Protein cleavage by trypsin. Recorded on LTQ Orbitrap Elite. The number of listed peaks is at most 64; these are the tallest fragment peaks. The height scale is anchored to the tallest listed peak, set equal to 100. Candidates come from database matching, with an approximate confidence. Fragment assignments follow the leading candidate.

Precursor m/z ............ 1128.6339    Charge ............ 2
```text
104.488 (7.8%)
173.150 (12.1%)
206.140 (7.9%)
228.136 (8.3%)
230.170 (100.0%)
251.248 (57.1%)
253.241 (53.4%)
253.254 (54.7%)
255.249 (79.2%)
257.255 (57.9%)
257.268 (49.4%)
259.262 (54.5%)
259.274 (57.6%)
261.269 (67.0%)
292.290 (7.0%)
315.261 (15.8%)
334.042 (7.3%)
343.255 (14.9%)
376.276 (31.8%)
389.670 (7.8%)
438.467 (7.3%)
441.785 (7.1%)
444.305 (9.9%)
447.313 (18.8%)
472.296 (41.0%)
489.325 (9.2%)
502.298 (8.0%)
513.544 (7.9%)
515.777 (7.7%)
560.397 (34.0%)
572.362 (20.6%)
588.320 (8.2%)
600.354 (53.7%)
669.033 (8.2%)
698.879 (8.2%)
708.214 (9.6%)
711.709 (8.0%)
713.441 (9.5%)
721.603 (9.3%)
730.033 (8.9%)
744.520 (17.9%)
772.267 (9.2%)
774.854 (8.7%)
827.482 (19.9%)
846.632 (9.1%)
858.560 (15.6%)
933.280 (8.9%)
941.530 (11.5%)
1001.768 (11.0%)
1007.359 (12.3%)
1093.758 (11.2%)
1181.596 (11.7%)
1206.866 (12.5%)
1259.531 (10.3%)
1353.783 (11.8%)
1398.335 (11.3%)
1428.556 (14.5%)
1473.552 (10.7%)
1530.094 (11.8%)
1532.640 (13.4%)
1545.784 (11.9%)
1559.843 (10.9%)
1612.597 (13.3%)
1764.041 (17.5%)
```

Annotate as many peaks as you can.
376.276: y1 +K[TMT6plex], 447.313: y2 +A, 560.397: y3 +L, 744.520: y5 +AI, 858.560: y6 +N, 343.255: b1 +[TMT6plex]-L, 472.296: b2 +E, 600.354: b3 +Q, 713.441: b4 +I, 827.482: b5 +N, 941.530: b6 +N, 1181.596: b9-NH3, 315.261: a1, 444.305: a2, 572.362: a3, 230.170: tag ion

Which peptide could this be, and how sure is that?
#1 [TMT6plex]-LEQINNAEGEANAILAK[TMT6plex] - firm, 99%

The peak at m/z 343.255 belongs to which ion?
m/z 343.255 is due to b1, that is, the first residue (L), charge 1+.